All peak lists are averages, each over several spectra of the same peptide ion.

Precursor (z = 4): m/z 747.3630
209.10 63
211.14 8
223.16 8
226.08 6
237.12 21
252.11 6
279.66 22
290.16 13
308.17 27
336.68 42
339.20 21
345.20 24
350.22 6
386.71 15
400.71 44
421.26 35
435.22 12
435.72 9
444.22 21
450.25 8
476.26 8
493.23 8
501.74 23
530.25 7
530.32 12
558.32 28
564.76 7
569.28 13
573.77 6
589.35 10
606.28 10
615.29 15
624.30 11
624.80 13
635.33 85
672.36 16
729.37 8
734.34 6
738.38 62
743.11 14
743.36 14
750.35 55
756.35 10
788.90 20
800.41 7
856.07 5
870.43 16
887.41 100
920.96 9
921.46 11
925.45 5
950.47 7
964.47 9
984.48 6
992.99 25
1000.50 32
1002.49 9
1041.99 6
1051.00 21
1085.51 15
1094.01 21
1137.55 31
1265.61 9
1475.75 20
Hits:
1. HAVIHNQSN[Deamidated]GSTYTPLQHIHN[Deamidated]GQGAFR, 0.99
Modifications: deamidation on N9 and deamidation on N21 | Chemical formula: C129H192N42O41 | Calculated monoisotopic mass: 2985.4230 Da | Intensity explained: 89% | Backbone bonds with an ion: 21 of 26 | Protein match: 2-oxoglutarate dehydrogenase E1 component (sucA, P0AFG3) | Protein's organism: Escherichia coli | Stretches of unproven order: P15-L16, G22-Q23, G24-R27
Ions assigned:
209.10 63 b2
211.14 8 int PL
223.16 8 none
226.08 6 none
237.12 21 none
252.11 6 int HN
279.66 22 b5++
290.16 13 b3-H2O
308.17 27 b3
336.68 42 b6++
339.20 21 int PLQ
345.20 24 none
350.22 6 int VIH
386.71 15 none
400.71 44 b7++
421.26 35 b4
435.22 12 b8-H2O++
435.72 9 b8-NH3++
444.22 21 b8++
450.25 8 y4
476.26 8 int PLQH
493.23 8 b9-NH3++
501.74 23 b9++
530.25 7 b10++
530.32 12 a5
558.32 28 b5
564.76 7 b11-H2O++
569.28 13 y10++
573.77 6 b11++
589.35 10 int PLQHI
606.28 10 none
615.29 15 b12-H2O++
624.30 11 b12++
624.80 13 y11-NH3++
635.33 85 y6
672.36 16 b6
729.37 8 none
734.34 6 none
738.38 62 y13++
743.11 14 precursor-NH3++++
743.36 14 precursor-NH3++++ isotope
750.35 55 y7
756.35 10 b14++
788.90 20 y14++
800.41 7 b7
856.07 5 y23+++
870.43 16 y15++
887.41 100 y8
920.96 9 y16++
921.46 11 y16++ isotope
925.45 5 b17++
950.47 7 y26+++
964.47 9 y17++
984.48 6 none
992.99 25 y18++
1000.50 32 y9
1002.49 9 none
1041.99 6 none
1051.00 21 none
1085.51 15 y20-NH3++
1094.01 21 y20++
1137.55 31 y10
1265.61 9 y11
1475.75 20 y13

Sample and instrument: Sample source (organism): Escherichia coli. Peptide fragmentation: HCD.